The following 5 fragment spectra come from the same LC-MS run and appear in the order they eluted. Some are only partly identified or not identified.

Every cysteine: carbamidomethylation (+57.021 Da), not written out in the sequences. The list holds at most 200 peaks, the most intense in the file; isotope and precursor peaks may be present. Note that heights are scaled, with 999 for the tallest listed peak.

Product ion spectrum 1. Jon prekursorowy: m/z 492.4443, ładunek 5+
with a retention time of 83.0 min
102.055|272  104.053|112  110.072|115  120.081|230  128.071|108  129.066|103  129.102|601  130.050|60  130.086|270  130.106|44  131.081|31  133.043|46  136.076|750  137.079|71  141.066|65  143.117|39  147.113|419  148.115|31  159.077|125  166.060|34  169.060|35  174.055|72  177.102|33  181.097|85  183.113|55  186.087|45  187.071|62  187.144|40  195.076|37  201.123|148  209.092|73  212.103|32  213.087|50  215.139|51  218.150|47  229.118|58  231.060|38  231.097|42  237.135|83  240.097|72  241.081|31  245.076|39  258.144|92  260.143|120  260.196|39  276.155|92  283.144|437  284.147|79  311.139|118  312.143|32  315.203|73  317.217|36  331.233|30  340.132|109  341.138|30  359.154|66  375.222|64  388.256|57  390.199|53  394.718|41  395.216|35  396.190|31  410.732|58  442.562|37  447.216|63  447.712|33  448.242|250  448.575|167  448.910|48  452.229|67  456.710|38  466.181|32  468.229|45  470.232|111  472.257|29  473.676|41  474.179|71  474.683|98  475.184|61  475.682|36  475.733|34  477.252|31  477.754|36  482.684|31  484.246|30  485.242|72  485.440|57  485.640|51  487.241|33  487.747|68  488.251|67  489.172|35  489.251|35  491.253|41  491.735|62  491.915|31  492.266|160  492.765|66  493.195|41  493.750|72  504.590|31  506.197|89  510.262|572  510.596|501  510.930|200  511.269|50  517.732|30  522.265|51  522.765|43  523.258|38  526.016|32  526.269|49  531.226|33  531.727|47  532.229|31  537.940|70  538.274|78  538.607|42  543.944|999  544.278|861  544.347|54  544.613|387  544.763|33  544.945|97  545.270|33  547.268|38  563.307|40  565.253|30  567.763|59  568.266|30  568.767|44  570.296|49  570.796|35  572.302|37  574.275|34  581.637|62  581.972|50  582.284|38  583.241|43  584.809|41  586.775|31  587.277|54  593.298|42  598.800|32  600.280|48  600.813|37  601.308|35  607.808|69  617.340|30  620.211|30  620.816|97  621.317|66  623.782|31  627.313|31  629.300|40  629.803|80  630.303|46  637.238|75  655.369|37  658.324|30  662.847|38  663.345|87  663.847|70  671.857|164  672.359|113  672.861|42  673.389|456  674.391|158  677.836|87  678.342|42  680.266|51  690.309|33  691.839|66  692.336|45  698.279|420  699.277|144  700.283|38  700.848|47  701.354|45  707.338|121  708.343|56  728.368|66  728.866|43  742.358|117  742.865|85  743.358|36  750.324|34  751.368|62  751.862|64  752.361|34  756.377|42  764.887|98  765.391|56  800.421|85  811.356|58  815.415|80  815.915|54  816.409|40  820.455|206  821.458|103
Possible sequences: {"EPMKDDITGEPLIRRSDDNEK": "90%"}
Error: +1.8 ppm
Explained intensity: 44%
From protein: Adenylate kinase 2, mitochondrial (AK2, P54819)
Location: 161-181
Precursor neutral mass: 2457.185 Da
Fragment ions: 102.06 (a1), 104.05 (imm(M)), 129.10 (y1-18), 130.09 (y1-17), 130.11 (y1-18 isotope), 147.11 (y1), 148.12 (y1 isotope), 209.09 (b2-18), 258.14 (y2-18), 276.16 (y2), 340.13 (b3-18), 341.14 (b3-18 isotope), 359.15 (internal KDD), 390.20 (y3), 448.24 (y11^3+), 448.58 (y11^3+ isotope), 448.91 (y11^3+ 2nd isotope), 456.71 (b8-18^2+), 468.23 (b4-18), 510.26 (y13^3+), 510.60 (y13^3+ isotope), 510.93 (y13^3+ 2nd isotope), 511.27 (y13^3+ 3rd isotope), 543.94 (y14^3+), 544.28 (y14^3+ isotope), 544.61 (y14^3+ 2nd isotope), 544.95 (y14^3+ 3rd isotope), 581.64 (y15^3+), 581.97 (y15^3+ isotope), 658.32 (y17^3+), 662.85 (y11-18^2+), 663.35 (y11-17^2+), 663.85 (y11-17^2+ isotope), 671.86 (y11^2+), 672.36 (y11^2+ isotope), 672.86 (y11^2+ 2nd isotope), 698.28 (b6-18), 699.28 (b6-18 isotope), 700.28 (b6-18 2nd isotope), 756.38 (y13-17^2+), 764.89 (y13^2+), 765.39 (y13^2+ isotope), 815.42 (y14^2+), 815.92 (y14^2+ isotope), 816.41 (y14^2+ 2nd isotope)

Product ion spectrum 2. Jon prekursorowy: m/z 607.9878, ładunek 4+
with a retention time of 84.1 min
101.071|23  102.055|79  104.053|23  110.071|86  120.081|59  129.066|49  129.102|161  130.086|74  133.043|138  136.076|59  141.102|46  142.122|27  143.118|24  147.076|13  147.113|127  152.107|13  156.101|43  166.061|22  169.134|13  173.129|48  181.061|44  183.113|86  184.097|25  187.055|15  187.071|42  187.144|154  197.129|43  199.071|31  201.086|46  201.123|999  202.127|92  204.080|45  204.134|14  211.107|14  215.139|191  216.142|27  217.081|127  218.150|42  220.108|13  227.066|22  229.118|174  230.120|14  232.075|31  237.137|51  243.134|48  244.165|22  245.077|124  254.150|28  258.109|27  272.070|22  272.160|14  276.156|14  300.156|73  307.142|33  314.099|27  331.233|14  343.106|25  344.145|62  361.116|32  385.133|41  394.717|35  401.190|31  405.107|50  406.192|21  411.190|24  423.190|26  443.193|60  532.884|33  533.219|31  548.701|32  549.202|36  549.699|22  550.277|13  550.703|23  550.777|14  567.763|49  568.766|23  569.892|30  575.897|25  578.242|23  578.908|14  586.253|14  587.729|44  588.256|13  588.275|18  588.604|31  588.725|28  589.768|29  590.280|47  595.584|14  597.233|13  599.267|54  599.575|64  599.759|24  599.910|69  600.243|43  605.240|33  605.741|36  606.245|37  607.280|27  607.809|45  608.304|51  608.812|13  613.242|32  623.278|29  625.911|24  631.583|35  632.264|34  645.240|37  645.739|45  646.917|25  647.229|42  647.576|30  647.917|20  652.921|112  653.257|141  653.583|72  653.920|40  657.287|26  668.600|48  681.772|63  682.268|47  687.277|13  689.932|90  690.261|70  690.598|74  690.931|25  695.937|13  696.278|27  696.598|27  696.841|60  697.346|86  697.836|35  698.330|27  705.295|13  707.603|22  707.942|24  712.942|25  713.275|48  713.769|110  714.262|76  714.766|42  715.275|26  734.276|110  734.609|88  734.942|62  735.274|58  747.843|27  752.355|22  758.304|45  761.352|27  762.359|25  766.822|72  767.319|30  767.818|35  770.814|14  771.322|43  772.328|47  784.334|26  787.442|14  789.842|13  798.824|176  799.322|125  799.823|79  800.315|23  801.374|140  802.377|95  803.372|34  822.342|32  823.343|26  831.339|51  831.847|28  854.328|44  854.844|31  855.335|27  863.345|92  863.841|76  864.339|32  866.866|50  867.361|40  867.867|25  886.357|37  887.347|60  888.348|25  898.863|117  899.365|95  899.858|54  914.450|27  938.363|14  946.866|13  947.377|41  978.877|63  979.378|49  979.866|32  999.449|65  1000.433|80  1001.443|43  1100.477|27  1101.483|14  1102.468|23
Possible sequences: {"DLDECAEGLHDCESRGM(ox)MCK": "60%", "DLDECAEGLHDCESRGMM(ox)CK": "40%"}
From protein: Fibrillin-2 (FBN2, P35556)
Location: 2294-2313
Precursor neutral mass: 2427.922 Da
Fragment ions (best match): 102.06 (imm(E)), 104.05 (imm(M)), 110.07 (imm(H)), 129.10 (y1-18), 130.09 (y1-17), 133.04 (imm(C(cam))), 147.11 (y1), 201.12 (a2), 202.13 (a2 isotope), 211.11 (b2-18), 229.12 (b2), 230.12 (b2 isotope), 258.11 (internal AEG), 300.16 (internal EGL), 307.14 (y2), 343.11 (internal ECA-18), 344.15 (b3), 361.12 (internal ECA), 405.11 (internal DEC), 411.19 (y7-64^2+), 443.19 (y7^2+), 532.88 (y13^3+), 533.22 (y13^3+ isotope), 575.90 (y14^3+), 578.24 (y5-64), 587.73 (y9^2+), 599.58 (y15^3+), 599.91 (y15^3+ isotope), 600.24 (y15^3+ 2nd isotope), 613.24 (y10-64^2+), 645.24 (y10^2+), 645.74 (y10^2+ isotope), 652.92 (y16^3+), 653.26 (y16^3+ isotope), 681.77 (y11-64^2+), 682.27 (y11-64^2+ isotope), 695.94 (y17^3+), 713.77 (y11^2+), 734.28 (y18^3+), 734.61 (y18^3+ isotope), 734.94 (y18^3+ 2nd isotope), 735.27 (y18^3+ 3rd isotope), 766.82 (y13-64^2+), 767.32 (y13-64^2+ isotope), 767.82 (y13-64^2+ 2nd isotope), 798.82 (y13^2+), 799.32 (y13^2+ isotope), 799.82 (y13^2+ 2nd isotope), 863.35 (y14^2+), 863.84 (y14^2+ isotope), 864.34 (y14^2+ 2nd isotope), 866.87 (y15-64^2+), 867.36 (y15-64^2+ isotope), 867.87 (y15-64^2+ 2nd isotope), 898.86 (y15^2+), 899.37 (y15^2+ isotope), 978.88 (y16^2+), 979.38 (y16^2+ isotope)

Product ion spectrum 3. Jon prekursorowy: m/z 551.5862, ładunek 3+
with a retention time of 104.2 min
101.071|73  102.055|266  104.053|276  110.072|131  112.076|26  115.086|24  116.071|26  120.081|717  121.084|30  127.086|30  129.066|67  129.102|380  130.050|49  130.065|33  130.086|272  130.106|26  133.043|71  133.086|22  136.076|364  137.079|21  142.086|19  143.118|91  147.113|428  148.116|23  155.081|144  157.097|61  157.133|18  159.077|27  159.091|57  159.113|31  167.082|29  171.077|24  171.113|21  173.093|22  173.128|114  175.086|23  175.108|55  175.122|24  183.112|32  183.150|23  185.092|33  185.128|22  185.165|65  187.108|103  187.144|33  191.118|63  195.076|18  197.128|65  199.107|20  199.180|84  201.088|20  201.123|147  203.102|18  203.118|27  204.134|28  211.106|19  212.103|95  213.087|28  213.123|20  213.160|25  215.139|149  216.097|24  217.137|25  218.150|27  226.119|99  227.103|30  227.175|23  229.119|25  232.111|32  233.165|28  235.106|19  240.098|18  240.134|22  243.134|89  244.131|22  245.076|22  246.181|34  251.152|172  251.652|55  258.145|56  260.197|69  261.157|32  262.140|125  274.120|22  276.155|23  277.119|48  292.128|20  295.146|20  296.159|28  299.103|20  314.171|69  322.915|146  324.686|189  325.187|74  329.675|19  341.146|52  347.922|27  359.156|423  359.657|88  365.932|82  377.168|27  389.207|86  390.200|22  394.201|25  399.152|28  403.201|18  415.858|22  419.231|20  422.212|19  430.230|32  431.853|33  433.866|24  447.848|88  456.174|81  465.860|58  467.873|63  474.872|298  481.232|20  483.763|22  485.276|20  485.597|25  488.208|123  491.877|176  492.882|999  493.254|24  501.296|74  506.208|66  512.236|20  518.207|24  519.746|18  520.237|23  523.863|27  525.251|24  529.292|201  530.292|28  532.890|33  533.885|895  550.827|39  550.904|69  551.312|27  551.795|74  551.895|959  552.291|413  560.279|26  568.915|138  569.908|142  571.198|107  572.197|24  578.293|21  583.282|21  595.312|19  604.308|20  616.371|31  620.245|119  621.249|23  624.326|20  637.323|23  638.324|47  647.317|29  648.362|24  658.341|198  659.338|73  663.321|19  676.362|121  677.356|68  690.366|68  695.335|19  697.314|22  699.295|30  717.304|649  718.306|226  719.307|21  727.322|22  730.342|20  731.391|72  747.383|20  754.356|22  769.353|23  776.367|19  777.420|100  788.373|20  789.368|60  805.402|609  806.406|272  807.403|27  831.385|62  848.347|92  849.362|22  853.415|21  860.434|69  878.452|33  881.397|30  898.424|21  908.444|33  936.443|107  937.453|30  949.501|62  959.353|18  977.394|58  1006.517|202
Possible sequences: {"LRCVFEMPNEN(deam)DK": "95%", "LRCVFEMPN(deam)ENDK": "5%"}
Error: +2.0 ppm
Explained intensity: 35%
From protein: Vesicle-associated membrane protein-associated protein A (VAPA, Q9P0L0)
Location: 126-138
Precursor neutral mass: 1651.737 Da
Fragment ions (best match): 102.06 (imm(E)), 104.05 (imm(M)), 120.08 (imm(F)), 121.08 (imm(F) isotope), 127.09 (b2-17^2+), 129.10 (y1-18), 130.09 (y1-17), 133.04 (imm(C(cam))), 147.11 (y1), 148.12 (y1 isotope), 244.13 (y2-18), 262.14 (y2), 329.68 (b5-18^2+), 341.15 (internal PNE), 359.16 (y6^2+), 359.66 (y6^2+ isotope), 377.17 (y3), 394.20 (b6-18^2+), 403.20 (b6^2+), 456.17 (internal PNEN(deam)), 501.30 (a4), 506.21 (y4), 529.29 (b4), 530.29 (b4 isotope), 571.20 (internal PNEN(deam)D), 572.20 (internal PNEN(deam)D isotope), 648.36 (a5), 676.36 (b5), 699.30 (y6-18), 717.30 (y6), 718.31 (y6 isotope), 719.31 (y6 2nd isotope), 788.37 (b6-17), 805.40 (b6), 806.41 (b6 isotope), 807.40 (b6 2nd isotope), 848.35 (y7), 908.44 (a7), 936.44 (b7), 937.45 (b7 isotope), 977.39 (y8)

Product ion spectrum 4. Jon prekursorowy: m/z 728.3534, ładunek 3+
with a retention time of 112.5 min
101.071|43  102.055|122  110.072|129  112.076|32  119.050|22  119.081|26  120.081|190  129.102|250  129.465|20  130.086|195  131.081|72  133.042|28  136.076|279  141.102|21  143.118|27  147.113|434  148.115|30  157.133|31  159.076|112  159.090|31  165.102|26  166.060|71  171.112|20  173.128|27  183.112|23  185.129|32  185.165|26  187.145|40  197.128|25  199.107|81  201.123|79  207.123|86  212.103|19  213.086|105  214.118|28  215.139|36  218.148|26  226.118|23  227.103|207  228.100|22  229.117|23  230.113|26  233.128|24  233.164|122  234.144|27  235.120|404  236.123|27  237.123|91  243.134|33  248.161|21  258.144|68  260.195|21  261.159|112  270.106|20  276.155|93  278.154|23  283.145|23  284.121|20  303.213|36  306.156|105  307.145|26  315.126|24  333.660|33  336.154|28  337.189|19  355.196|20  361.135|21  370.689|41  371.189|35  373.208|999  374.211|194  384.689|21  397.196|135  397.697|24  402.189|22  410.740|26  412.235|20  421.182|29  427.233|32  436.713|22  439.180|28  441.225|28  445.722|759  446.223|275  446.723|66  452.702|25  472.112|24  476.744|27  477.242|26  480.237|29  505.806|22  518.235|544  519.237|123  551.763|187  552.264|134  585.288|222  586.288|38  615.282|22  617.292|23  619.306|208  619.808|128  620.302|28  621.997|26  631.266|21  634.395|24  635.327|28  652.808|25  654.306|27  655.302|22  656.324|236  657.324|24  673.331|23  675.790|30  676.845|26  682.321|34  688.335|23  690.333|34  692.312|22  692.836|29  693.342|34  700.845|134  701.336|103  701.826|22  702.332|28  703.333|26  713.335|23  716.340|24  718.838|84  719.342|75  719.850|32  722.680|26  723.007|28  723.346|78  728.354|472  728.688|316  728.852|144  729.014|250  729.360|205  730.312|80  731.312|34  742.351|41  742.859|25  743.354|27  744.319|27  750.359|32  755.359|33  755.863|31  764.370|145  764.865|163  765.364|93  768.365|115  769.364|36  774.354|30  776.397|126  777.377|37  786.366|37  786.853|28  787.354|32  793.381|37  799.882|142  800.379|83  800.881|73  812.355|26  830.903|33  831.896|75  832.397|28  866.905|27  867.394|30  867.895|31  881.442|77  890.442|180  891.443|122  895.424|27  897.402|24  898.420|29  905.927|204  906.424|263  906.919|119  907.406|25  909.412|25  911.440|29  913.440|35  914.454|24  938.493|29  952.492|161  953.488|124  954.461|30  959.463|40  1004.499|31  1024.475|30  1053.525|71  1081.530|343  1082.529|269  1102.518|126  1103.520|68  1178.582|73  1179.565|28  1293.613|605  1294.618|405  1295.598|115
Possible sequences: {"DGYRYILAEPDPHAPDPEK": "99%"}
Error: +2.4 ppm
Explained intensity: 68%
From protein: Set1/Ash2 histone methyltransferase complex subunit ASH2 (ASH2L, Q9UBL3)
Location: 339-357
Precursor neutral mass: 2182.038 Da
Fragment ions: 102.06 (imm(E)), 110.07 (imm(H)), 129.10 (y1-18), 130.09 (y1-17), 136.08 (imm(Y)), 147.11 (y1), 148.12 (y1 isotope), 157.13 (internal LA-28), 185.13 (internal LA), 199.11 (internal EP-28), 207.12 (internal PH-28), 213.09 (internal PD), 227.10 (internal EP), 235.12 (internal PH), 236.12 (internal PH isotope), 258.14 (y2-18), 276.16 (y2), 306.16 (internal PHA), 355.20 (y3-18), 373.21 (y3), 374.21 (y3 isotope), 384.69 (b6^2+), 397.20 (y7^2+), 397.70 (y7^2+ isotope), 421.18 (internal DPHA), 436.71 (y8-18^2+), 439.18 (internal EPDP), 441.23 (b7^2+), 445.72 (y8^2+), 446.22 (y8^2+ isotope), 446.72 (y8^2+ 2nd isotope), 476.74 (b8^2+), 477.24 (b8^2+ isotope), 518.24 (internal PDPHA), 519.24 (internal PDPHA isotope), 551.76 (y10^2+), 552.26 (y10^2+ isotope), 585.29 (y5), 586.29 (y5 isotope), 656.32 (y6), 657.32 (y6 isotope), 722.68 (p-17^3+), 728.35 (p^3+), 728.69 (p^3+ isotope), 750.36 (b6-18), 755.36 (b13-18^2+), 755.86 (b13-18^2+ isotope), 764.37 (b13^2+), 764.87 (b13^2+ isotope), 765.36 (b13^2+ 2nd isotope), 768.37 (b6), 769.36 (b6 isotope), 793.38 (y7), 799.88 (b14^2+), 800.38 (b14^2+ isotope), 800.88 (b14^2+ 2nd isotope), 881.44 (b7), 890.44 (y8), 891.44 (y8 isotope), 897.40 (b16-17^2+), 905.93 (b16^2+), 906.42 (b16^2+ isotope), 906.92 (b16^2+ 2nd isotope), 952.49 (b8), 953.49 (b8 isotope), 1081.53 (b9), 1082.53 (b9 isotope), 1102.52 (y10), 1103.52 (y10 isotope), 1178.58 (b10), 1293.61 (b11), 1294.62 (b11 isotope)

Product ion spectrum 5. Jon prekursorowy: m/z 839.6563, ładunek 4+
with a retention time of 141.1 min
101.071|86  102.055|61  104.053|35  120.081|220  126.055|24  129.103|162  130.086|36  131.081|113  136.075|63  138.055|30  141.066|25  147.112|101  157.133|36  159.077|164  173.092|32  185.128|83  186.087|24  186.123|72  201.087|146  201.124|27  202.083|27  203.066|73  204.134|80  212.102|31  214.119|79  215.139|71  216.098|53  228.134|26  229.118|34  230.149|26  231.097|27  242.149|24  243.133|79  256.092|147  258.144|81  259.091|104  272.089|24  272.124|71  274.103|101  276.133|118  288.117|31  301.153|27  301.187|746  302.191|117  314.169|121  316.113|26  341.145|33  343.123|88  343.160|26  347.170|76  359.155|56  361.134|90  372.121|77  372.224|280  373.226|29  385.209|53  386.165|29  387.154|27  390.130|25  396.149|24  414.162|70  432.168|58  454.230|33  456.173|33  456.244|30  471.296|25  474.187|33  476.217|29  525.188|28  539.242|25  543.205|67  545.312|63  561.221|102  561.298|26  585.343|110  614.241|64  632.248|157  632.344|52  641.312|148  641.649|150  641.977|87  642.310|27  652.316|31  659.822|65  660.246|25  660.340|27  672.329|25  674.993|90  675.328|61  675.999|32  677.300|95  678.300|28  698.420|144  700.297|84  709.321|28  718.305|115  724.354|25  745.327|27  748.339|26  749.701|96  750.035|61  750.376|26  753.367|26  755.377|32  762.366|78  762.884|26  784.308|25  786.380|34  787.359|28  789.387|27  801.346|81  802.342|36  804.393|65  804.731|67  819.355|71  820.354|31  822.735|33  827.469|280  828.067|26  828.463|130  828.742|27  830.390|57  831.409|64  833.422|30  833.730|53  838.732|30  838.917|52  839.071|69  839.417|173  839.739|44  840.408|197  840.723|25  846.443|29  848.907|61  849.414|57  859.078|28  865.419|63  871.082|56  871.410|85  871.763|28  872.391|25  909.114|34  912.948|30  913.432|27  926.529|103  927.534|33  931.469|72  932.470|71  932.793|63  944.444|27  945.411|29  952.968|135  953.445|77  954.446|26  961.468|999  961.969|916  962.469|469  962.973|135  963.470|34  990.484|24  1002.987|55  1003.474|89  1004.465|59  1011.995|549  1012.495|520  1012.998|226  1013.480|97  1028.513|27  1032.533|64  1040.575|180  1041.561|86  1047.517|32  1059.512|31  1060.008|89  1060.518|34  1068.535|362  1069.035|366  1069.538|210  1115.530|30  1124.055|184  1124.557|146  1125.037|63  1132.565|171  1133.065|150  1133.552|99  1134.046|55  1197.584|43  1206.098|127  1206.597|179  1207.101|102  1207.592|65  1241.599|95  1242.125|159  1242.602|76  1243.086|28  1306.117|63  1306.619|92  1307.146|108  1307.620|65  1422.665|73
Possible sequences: {"ASDSAEAIEAFQLTPQQQHLIREDCQNQK": "99%"}
Error: +1.8 ppm
Explained intensity: 60%
From protein: E3 ubiquitin-protein ligase UHRF2 (UHRF2, Q96PU4)
Location: 680-708
Precursor neutral mass: 3354.596 Da
Fragment ions: 101.07 (imm(Q)), 102.06 (imm(E)), 120.08 (imm(F)), 129.10 (y1-18), 130.09 (y1-17), 131.08 (a2), 141.07 (b2-18), 147.11 (y1), 157.13 (internal AI-28), 159.08 (b2), 173.09 (internal AE-28), 185.13 (internal AI), 201.09 (internal AE), 203.07 (internal SD), 215.14 (internal LT), 242.15 (internal QL), 243.13 (internal IE), 256.09 (b3-18), 258.14 (y2-17), 272.12 (internal AEA), 274.10 (b3), 276.13 (internal FQ), 288.12 (internal SAE), 314.17 (internal EAI), 343.12 (b4-18), 347.17 (internal AFQ), 359.16 (internal SAEA), 361.13 (b4), 385.21 (internal AEAI), 414.16 (b5-18), 432.17 (b5), 539.24 (y8^2+), 543.21 (b6-18), 561.22 (b6), 614.24 (b7-18), 632.25 (b7), 641.31 (y15^3+), 641.65 (y15^3+ isotope), 652.32 (y10^2+), 674.99 (y16^3+), 675.33 (y16^3+ isotope), 677.30 (y5), 678.30 (y5 isotope), 745.33 (b8), 755.38 (y18^3+), 804.39 (y19^3+), 804.73 (y19^3+ isotope), 828.07 (y20^3+), 848.91 (y13^2+), 849.41 (y13^2+ isotope), 871.08 (y21^3+), 871.41 (y21^3+ isotope), 912.95 (y14^2+), 945.41 (b10), 952.97 (y15-17^2+), 961.47 (y15^2+), 961.97 (y15^2+ isotope), 962.47 (y15^2+ 2nd isotope), 962.97 (y15^2+ 3rd isotope), 1002.99 (y16-18^2+), 1003.47 (y16-17^2+), 1012.00 (y16^2+), 1012.50 (y16^2+ isotope), 1013.00 (y16^2+ 2nd isotope), 1059.51 (y17-18^2+), 1060.01 (y17-17^2+), 1060.52 (y17-17^2+ isotope), 1068.54 (y17^2+), 1069.04 (y17^2+ isotope), 1069.54 (y17^2+ 2nd isotope), 1124.06 (y18-17^2+), 1124.56 (y18-17^2+ isotope), 1132.57 (y18^2+), 1133.07 (y18^2+ isotope), 1197.58 (y19-17^2+), 1206.10 (y19^2+), 1206.60 (y19^2+ isotope), 1207.10 (y19^2+ 2nd isotope), 1207.59 (y19^2+ 3rd isotope), 1241.60 (y20^2+), 1306.12 (y21^2+), 1306.62 (y21^2+ isotope), 1422.67 (y11-18)

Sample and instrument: The material is from Homo sapiens. Recorded for this sample: material: colorectal tissue, microdissected cells (FFPE); clinical group: adenoma. enzyme=trypsin. Method used for fragmentation: HCD.